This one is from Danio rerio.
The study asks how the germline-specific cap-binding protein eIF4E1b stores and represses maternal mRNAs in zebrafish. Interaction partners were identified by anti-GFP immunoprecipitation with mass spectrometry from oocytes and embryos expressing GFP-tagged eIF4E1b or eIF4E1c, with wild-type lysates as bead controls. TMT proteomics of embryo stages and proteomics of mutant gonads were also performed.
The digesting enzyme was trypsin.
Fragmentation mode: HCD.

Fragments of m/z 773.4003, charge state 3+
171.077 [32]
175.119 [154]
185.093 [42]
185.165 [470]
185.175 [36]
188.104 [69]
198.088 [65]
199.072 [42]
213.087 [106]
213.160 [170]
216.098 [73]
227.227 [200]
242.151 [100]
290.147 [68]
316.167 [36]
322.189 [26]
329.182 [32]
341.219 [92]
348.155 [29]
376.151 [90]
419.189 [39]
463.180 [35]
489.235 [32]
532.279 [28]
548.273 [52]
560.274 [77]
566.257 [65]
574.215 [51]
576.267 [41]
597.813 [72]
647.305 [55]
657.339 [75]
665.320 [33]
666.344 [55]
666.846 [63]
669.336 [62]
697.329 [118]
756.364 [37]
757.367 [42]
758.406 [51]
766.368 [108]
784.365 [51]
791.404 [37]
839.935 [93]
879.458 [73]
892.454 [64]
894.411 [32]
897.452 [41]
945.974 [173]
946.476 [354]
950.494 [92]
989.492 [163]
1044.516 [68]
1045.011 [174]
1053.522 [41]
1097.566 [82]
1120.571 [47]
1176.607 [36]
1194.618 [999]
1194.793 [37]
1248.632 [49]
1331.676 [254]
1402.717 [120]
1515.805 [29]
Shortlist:
#1 VLQSPDYLAHPFALTVFEDR	almost certain
Mods: none
Chemical formula: C108H160N26O31
Monoisotopic mass: 2317.1743 Da
Mass error: +2.1 ppm
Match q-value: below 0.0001
Organism: Danio rerio
Fragment matches: 175.12 y1 | 290.15 y2 | 419.19 y3 | 566.26 y4 | 665.32 y5 | 766.37 y6 | 879.46 y7 | 950.49 y8 | 1097.57 y9 | 1194.62 y10 | 597.81 y10(2+) | 1331.68 y11 | 666.34 y11(2+) | 1402.72 y12 | 1515.81 y13 | 758.41 y13(2+) | 839.94 y14(2+) | 897.45 y15(2+) | 945.97 y16(2+) | 989.49 y17(2+) | 1053.52 y18(2+) | 213.16 b2 | 341.22 b3 | 1176.61 y10-H2O | 657.34 y11-H2O(2+) | 1044.52 y18-H2O(2+) | 1045.01 y18-NH3(2+) | 185.17 a2 | 185.09 internal SP | 188.10 internal QS-CO | 198.09 internal QS-H2O | 213.09 internal PD | 216.10 internal QS | 242.15 internal LQ | 316.17 internal PFA | 322.19 internal LAH | 329.18 internal LQS | 376.15 internal PDY | 463.18 internal SPDY | 489.24 internal PDYL | 560.27 internal PDYLA | 697.33 internal PDYLAH | 666.85 y11(2+) 13C | 946.48 y16(2+) 13C